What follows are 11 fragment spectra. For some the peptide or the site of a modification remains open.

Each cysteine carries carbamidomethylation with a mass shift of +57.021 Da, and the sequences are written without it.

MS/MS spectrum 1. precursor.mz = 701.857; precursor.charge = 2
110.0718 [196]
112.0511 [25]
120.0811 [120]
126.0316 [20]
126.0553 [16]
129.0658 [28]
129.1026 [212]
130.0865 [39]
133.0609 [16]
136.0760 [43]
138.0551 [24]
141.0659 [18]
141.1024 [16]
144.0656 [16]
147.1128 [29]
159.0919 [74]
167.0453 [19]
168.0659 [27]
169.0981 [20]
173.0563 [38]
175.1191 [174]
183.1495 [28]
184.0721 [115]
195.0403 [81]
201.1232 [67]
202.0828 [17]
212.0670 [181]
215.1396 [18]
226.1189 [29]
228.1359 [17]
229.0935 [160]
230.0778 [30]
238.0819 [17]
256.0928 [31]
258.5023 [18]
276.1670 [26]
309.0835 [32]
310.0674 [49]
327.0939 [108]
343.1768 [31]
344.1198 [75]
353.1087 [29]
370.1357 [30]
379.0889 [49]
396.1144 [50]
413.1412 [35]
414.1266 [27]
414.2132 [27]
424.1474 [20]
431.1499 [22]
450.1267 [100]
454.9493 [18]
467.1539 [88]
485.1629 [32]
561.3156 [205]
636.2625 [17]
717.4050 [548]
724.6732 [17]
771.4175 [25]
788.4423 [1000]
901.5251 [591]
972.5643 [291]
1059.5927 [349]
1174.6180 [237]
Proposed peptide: NNDSAIAGVWVTR
Match confidence: 99%
Monoisotopic mass: 1401.7001 Da
Source protein: Elongation factor 1-gamma (A0A913WZY6)
Location: 350-362
Taxon: Exaiptasia diaphana
Neutral mass: 1401.699 Da
Annotation: y1 at 175.1191 | y2 at 276.1670 | y4 at 561.3156 | y6 at 717.4050 | y7 at 788.4423 | y8 at 901.5251 | y9 at 972.5643 | y10 at 1059.5927 | y11 at 1174.6180 | b2 at 229.0935 | b3 at 344.1198 | b4 at 431.1499 | y7-NH3 at 771.4175 | b2-NH3 at 212.0670 | b3-NH3 at 327.0939 | b4-H2O at 413.1412 | b4-NH3 at 414.1266 | b5-NH3 at 485.1629 | internal-AG at 129.0658 | internal-VT at 201.1232 | internal-ND-CO at 202.0828 | internal-AGV at 228.1359 | internal-ND at 230.0778 | internal-GVW at 343.1768 | internal-AGVW at 414.2132 | imm W at 159.0919

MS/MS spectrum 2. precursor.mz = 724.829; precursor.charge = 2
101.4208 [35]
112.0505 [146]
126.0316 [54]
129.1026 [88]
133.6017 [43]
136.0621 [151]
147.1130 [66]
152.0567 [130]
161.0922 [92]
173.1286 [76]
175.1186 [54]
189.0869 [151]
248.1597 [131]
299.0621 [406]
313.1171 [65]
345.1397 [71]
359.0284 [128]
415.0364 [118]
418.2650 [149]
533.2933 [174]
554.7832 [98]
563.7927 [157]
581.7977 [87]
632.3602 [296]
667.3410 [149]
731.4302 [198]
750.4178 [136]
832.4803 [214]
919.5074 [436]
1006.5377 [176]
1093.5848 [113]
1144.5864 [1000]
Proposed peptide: TSS(ph)SSSTVVDGITK
Match confidence: 85%
Other possibilities: TSSS(ph)SSTVVDGITK (10%)
Monoisotopic mass: 1447.6443 Da
Source protein: TATA element modulatory factor 1 TATA binding domain-containing protein (A0A913Y4E8)
Location: 1049-1062
Taxon: Exaiptasia diaphana
Neutral mass: 1447.643 Da
Annotation, taking the likeliest candidate: y1 at 147.1130 | y2 at 248.1597 | y4 at 418.2650 | y5 at 533.2933 | y6 at 632.3602 | y7 at 731.4302 | y8 at 832.4803 | y9 at 919.5074 | y10 at 1006.5377 | y11 at 1093.5848 | b2 at 189.0869 | y1-H2O at 129.1026 | y12-H3PO4²⁺ at 581.7977 | b4-H3PO4 at 345.1397 | a2 at 161.0922

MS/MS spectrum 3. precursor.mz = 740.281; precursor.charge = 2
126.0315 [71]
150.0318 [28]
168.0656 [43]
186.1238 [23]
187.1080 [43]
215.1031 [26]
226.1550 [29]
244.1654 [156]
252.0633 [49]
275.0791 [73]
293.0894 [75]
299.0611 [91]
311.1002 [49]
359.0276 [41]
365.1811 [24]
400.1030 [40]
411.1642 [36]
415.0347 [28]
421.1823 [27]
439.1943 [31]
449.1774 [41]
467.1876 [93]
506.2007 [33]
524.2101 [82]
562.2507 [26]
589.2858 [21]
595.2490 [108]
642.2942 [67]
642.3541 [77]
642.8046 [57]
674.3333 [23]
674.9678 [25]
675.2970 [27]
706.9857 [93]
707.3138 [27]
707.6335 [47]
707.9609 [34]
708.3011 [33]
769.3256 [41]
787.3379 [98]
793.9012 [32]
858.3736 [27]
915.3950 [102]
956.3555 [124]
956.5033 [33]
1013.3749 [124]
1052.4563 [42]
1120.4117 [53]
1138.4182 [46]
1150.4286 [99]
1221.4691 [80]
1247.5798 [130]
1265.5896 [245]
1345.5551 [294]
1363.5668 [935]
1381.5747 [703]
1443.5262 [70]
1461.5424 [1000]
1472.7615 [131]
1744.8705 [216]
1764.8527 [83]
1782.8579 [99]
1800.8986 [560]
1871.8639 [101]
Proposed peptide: EEAHGPPS(ph)PSS(ph)PK
Match confidence: 95%
Monoisotopic mass: 1478.5480 Da
Neutral mass: 1478.547 Da
Annotation: y2 at 244.1654 | y3 at 411.1642 | y5 at 595.2490 | y8 at 956.3555 | y9 at 1013.3749 | y10 at 1150.4286 | y11 at 1221.4691 | b4 at 467.1876 | b5 at 524.2101 | y2-H2O at 226.1550 | y8-H3PO4 at 858.3736 | y9-H3PO4 at 915.3950 | y10-H3PO4 at 1052.4563 | y11-H3PO4²⁺ at 562.2507 | b4-H2O at 449.1774 | b5-H2O at 506.2007 | b8-H3PO4 at 787.3379 | b11-H3PO4 at 1138.4182 | a4 at 439.1943

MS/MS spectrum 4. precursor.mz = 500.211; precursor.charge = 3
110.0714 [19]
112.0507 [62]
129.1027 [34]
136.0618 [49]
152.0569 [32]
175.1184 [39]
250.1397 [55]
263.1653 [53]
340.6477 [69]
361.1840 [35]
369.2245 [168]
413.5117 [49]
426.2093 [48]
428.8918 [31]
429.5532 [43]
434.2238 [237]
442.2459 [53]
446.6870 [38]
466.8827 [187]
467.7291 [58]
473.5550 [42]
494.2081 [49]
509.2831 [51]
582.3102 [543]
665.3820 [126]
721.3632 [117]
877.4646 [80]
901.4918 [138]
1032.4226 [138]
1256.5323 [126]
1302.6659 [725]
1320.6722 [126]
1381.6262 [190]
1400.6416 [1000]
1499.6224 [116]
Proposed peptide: RRADT(ph)PDAS(ph)PPR
Match confidence: 90%
Monoisotopic mass: 1497.6127 Da
Source protein: BUD13 homolog (A0A913YMD0)
Taxon: Exaiptasia diaphana
Neutral mass: 1497.611 Da
Annotation: y1 at 175.1184 | y3 at 369.2245 | b4²⁺ at 250.1397 | b5²⁺ at 340.6477 | b7²⁺ at 446.6870 | y5-H3PO4 at 509.2831 | y7-H3PO4 at 721.3632 | y7-H3PO4²⁺ at 361.1840 | b5-H3PO4 at 582.3102 | b9-H3PO4 at 1032.4226 | p-H2O³⁺ at 494.2081

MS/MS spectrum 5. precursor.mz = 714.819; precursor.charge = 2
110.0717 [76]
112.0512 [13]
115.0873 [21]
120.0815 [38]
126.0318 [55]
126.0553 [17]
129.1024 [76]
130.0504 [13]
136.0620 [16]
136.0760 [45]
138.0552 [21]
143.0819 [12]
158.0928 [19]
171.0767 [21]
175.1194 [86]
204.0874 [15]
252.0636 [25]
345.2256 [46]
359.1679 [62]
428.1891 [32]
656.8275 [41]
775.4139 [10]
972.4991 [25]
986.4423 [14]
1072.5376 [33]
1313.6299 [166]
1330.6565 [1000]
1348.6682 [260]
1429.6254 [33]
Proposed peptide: RSDS(ph)QMLGELGR
Match confidence: 90%
Monoisotopic mass: 1427.6228 Da
Source protein: HECT-type E3 ubiquitin transferase (A0A913YKN8)
Location: 2053-2064
Taxon: Exaiptasia diaphana
Neutral mass: 1427.623 Da
Annotation: y1 at 175.1194 | y3 at 345.2256 | y7 at 775.4139 | b3 at 359.1679 | y1-NH3 at 158.0928 | y9-H3PO4 at 972.4991 | b4-H3PO4 at 428.1891 | b9-H3PO4 at 986.4423

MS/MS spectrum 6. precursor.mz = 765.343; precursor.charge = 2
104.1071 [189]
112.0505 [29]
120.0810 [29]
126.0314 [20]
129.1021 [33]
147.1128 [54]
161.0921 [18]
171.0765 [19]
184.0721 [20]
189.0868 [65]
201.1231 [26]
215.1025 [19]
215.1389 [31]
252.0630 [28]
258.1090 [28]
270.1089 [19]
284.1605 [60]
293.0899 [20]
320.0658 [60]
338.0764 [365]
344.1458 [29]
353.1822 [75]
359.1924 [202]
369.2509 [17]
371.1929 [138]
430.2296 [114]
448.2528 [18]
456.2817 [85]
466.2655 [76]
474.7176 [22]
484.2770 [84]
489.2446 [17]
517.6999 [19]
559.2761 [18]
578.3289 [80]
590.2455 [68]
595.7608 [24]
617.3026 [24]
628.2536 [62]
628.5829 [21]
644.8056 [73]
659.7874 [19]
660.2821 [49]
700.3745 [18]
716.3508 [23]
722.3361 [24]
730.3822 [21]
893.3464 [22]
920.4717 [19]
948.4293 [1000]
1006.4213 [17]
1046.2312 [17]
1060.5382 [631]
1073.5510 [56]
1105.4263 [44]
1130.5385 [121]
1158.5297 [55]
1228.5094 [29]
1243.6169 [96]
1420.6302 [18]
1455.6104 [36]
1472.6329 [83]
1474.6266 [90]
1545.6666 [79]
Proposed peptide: STIS(ph)LPEYEAPDK
Match confidence: 99%
Monoisotopic mass: 1528.6698 Da
Source protein: Uncharacterized protein (A0A913XH33)
Location: 1717-1729
Taxon: Exaiptasia diaphana
Neutral mass: 1528.671 Da
Annotation: y1 at 147.1128 | y3 at 359.1924 | y4 at 430.2296 | y5 at 559.2761 | y6 at 722.3361 | y8 at 948.4293 | y8²⁺ at 474.7176 | y10 at 1228.5094 | b2 at 189.0868 | y1-H2O at 129.1021 | y10-H3PO4 at 1130.5385 | y11-H3PO4 at 1243.6169 | b2-H2O at 171.0765 | b3-H2O at 284.1605 | b4-H3PO4 at 371.1929 | b5-H3PO4 at 484.2770 | a2 at 161.0921 | p-H3PO4²⁺ at 716.3508 | internal-TI at 215.1389 | internal-PEYEA at 590.2455

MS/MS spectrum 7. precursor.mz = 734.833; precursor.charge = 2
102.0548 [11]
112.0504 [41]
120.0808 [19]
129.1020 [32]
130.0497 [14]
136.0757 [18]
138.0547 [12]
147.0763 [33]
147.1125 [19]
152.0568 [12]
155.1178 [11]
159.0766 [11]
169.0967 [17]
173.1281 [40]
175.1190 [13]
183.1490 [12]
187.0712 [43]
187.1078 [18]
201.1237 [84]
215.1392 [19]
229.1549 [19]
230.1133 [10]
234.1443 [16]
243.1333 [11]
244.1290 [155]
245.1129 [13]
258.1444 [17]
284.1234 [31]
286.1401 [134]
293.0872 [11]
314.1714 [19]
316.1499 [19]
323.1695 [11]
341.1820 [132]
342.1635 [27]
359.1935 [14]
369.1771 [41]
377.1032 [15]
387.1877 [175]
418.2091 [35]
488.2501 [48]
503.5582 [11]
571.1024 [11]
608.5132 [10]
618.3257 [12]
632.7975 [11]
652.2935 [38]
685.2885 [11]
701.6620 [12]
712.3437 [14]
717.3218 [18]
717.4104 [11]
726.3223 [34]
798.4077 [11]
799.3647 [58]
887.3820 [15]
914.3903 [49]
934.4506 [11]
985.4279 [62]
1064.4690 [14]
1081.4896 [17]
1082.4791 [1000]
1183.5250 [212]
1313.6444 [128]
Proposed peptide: unidentified
Neutral mass: 1467.651 Da

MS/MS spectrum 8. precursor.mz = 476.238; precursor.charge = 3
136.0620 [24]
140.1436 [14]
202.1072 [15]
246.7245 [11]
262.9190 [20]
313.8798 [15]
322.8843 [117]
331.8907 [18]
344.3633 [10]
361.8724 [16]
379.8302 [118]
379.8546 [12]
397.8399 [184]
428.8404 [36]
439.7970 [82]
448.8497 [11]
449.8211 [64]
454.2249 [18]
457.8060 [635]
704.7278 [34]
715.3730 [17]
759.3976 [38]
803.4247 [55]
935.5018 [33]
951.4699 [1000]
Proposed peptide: unknown
Neutral mass: 1425.692 Da

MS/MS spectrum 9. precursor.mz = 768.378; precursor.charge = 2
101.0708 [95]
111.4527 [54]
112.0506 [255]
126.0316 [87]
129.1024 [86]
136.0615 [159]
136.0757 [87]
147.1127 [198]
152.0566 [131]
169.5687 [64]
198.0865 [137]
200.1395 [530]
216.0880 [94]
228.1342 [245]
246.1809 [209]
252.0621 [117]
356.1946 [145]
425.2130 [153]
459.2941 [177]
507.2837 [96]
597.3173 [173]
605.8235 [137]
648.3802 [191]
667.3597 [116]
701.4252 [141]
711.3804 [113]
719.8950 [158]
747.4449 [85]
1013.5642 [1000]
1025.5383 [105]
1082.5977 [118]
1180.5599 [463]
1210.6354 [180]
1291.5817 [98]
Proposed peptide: NLQS(ph)PSQLENVVK
Match confidence: 95%
Monoisotopic mass: 1534.7392 Da
Source protein: Arginine-glutamic acid dipeptide repeats protein (A0A913Y2L1)
Location: 1041-1053
Taxon: Exaiptasia diaphana
Neutral mass: 1534.741 Da
Annotation: y1 at 147.1127 | y2 at 246.1809 | y4 at 459.2941 | y6 at 701.4252 | y9 at 1013.5642 | y9²⁺ at 507.2837 | y10 at 1180.5599 | b2 at 228.1342 | b3 at 356.1946 | y1-H2O at 129.1024 | y11-H3PO4 at 1210.6354 | y11-NH3 at 1291.5817 | y11-H3PO4²⁺ at 605.8235 | b4-H3PO4 at 425.2130 | a2 at 200.1395 | imm Q at 101.0708

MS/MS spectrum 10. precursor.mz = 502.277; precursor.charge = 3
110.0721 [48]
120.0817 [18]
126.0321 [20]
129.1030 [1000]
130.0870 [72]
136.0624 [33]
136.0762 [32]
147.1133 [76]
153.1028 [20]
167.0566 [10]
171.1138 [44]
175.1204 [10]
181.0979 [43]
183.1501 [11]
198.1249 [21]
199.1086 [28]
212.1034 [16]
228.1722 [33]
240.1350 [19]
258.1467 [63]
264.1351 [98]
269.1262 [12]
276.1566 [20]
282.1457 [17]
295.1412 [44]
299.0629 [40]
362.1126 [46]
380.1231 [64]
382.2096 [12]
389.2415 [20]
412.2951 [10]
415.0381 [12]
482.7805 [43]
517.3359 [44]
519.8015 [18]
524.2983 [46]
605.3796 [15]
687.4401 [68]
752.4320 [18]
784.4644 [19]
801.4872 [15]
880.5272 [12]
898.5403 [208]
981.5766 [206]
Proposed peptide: VKPTT(ph)PNGIKLEK
Match confidence: 90%
Other possibilities: VKPT(ph)TPNGIKLEK (5%)
Monoisotopic mass: 1503.8062 Da
Neutral mass: 1503.809 Da
Annotation, taking the likeliest candidate: y1 at 147.1133 | y2 at 276.1566 | y3 at 389.2415 | y4 at 517.3359 | y6 at 687.4401 | y7 at 801.4872 | y8 at 898.5403 | b2 at 228.1722 | y1-H2O at 129.1030 | y1-NH3 at 130.0870 | y2-H2O at 258.1467 | y7-NH3 at 784.4644 | y8-H2O at 880.5272 | y9-H3PO4 at 981.5766 | b5-H2O²⁺ at 295.1412 | internal-PNG at 269.1262 | internal-PTT(ph)-H2O at 362.1126 | internal-PTT(ph) at 380.1231 | internal-PNGI at 382.2096 | internal-GIKL at 412.2951

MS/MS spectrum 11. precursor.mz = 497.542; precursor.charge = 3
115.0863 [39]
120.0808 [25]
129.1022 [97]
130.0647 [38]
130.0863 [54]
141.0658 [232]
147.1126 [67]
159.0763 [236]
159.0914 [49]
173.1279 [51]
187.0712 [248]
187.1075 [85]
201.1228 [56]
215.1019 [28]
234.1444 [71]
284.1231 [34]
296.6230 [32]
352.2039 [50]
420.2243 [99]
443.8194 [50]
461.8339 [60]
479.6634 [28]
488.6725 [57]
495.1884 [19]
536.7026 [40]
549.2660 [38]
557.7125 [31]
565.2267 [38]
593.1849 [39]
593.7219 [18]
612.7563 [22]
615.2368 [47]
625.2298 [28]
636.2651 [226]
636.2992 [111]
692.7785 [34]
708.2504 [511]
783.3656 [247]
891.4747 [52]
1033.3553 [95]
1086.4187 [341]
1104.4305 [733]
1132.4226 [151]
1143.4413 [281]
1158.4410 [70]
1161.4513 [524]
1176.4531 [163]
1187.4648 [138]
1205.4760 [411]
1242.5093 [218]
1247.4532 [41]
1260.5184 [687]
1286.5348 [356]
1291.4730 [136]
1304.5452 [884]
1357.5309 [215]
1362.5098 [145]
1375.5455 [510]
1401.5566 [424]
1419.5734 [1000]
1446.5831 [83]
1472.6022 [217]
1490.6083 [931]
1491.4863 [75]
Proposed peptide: no reliable match
Neutral mass: 1489.604 Da

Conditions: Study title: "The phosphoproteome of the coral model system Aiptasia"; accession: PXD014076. Organism: Exaiptasia diaphana. The peptides result from digestion with trypsin. Multiply charged fragments may be listed at their singly charged m/z, since the data were charge-deconvoluted.